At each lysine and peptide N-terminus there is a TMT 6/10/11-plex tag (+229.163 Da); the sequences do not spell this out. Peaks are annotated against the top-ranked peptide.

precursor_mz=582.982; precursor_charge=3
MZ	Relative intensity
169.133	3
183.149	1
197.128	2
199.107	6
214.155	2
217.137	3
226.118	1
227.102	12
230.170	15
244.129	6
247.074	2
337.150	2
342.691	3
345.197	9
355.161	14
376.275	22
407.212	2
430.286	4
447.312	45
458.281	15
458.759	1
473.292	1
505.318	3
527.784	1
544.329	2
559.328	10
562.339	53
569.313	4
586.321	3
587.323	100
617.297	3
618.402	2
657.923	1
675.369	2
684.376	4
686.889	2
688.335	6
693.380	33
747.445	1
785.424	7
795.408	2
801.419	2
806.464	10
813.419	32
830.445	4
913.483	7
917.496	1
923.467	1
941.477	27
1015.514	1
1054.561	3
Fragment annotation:
199.107,internal EP-CO
227.102,internal EP
230.170,tag ion
247.074,internal MD
337.150,internal PEQ-H2O
345.197,b1
355.161,internal PEQ
376.275,y1
430.286,a2
447.312,y2
458.281,b2
458.759,y6-H2O^2
544.329,y3-H2O
559.328,a3
562.339,y3
569.313,b3-H2O
587.323,b3
675.369,y4-H2O
684.376,b4
693.380,y4
785.424,a5
795.408,b5-H2O
806.464,y5
813.419,b5
913.483,a6
917.496,y6-NH3
923.467,b6-H2O
941.477,b6
1054.561,b7
Candidate: DLEPEQLMDAK
Reliability: very strong, 99%
Elemental formula: C70[13C]8H129N15[15N]2O25S
Backbone bonds with an ion: 10 of 10
Observed mass: 1745.924 Da
Order taken from the database: none

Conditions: Biological source: Drosophila melanogaster. Sample details: run type: fraction series; strain: w1118; material: thorax (skeletal muscle), male; mixed conditions: age 1 week and 8 weeks; fraction: 2. The digesting enzyme was trypsin. Run on Orbitrap Fusion, fragmented with HCD.